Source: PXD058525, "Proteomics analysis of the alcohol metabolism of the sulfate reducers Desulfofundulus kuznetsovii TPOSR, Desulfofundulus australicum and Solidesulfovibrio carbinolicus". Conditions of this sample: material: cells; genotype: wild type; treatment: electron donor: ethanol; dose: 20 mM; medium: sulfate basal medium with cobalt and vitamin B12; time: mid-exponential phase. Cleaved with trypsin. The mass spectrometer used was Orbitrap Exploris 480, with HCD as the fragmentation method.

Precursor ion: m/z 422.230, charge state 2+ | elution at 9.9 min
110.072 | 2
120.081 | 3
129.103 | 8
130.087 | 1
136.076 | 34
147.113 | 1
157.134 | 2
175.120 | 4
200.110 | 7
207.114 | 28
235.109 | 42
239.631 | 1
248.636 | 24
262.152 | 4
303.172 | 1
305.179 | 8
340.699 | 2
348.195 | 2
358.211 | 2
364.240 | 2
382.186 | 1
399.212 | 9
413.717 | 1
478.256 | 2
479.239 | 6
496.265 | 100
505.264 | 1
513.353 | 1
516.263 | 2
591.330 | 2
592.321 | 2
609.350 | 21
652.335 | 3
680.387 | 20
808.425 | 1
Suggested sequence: YALPHSR
Confidence in the match: confident, 99%
Competing matches: -
Mods: none
Molecular formula: C38H58N12O10
Theoretical neutral mass: 842.4399 Da
Explained intensity: 89%
Bond coverage: 6 of 6
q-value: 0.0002
From protein: ATP-dependent Clp protease proteolytic subunit (clpP, A0A4P6HPQ5)
Residues: 113-119
Observed mass: 842.445 Da
Peak identities:
y(4): 496.265
b(2): 235.109
imm. Y: 136.076
a(2): 207.114
y(4)(2+): 248.636
y(5): 609.350
y(6): 680.387
y(3): 399.212
y(5)(2+): 305.179
y(4)-NH3: 479.239
y(2): 262.152
y(1): 175.120
y(4)-H2O: 478.256
y(5)-NH3: 592.321
y(6)(2+): 340.699
imm. H: 110.072
b(3): 348.195
y(3)-NH3: 382.186
y(4)-H2O(2+): 239.631
parent-NH3(2+): 413.717
Apparently also in the isolation window: KMGAAGVFDKDK [z=3] - y(1) 147.113, y(4) 505.264, b(6) 516.263, y(5) 652.335, y(7) 808.425